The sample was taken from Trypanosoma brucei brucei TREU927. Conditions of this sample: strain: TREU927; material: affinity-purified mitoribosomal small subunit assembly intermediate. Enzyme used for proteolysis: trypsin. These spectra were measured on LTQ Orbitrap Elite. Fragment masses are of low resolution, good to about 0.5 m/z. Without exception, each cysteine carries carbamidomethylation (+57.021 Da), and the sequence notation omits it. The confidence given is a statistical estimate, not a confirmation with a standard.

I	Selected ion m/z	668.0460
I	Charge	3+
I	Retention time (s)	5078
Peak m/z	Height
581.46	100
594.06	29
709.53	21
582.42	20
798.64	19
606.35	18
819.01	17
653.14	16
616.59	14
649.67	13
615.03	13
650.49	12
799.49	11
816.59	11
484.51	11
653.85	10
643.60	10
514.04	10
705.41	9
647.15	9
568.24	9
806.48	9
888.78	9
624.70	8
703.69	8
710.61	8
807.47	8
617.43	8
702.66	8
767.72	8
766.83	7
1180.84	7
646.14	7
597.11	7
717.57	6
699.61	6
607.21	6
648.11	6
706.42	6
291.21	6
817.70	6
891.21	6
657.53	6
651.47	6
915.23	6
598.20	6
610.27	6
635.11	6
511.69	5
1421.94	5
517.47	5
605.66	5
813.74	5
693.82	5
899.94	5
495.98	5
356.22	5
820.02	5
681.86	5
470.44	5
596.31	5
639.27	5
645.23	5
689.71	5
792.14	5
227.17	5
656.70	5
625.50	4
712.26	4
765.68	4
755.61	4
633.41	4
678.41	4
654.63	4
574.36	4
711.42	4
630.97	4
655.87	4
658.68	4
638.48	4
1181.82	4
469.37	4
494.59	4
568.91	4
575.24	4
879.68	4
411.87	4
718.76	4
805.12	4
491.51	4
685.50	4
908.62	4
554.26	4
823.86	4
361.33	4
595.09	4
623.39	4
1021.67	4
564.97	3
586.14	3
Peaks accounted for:
581.46 y5
594.06 y10²⁺
709.53 y6
582.42 y5 iso1
798.64 b7-H2O
616.59 b5
799.49 b7-H2O iso1
816.59 b7
484.51 y4
643.60 y11²⁺
514.04 y9²⁺
888.78 y15²⁺
710.61 y6 iso1
717.57 b6
817.70 b7 iso1
1421.94 b12
356.22 b3
227.17 b2
469.37 b4
718.76 b6 iso1
Top hit: IIELFTVCFGLQPPLVR
Assignment confidence: 99%
Modifications: only the fixed ones | Theoretical neutral mass: 2001.1121 Da | Mass error: +2.0 ppm | Bonds covered: 10 of 16 | Protein's organism: Trypanosoma brucei | Observed mass: 2001.116 Da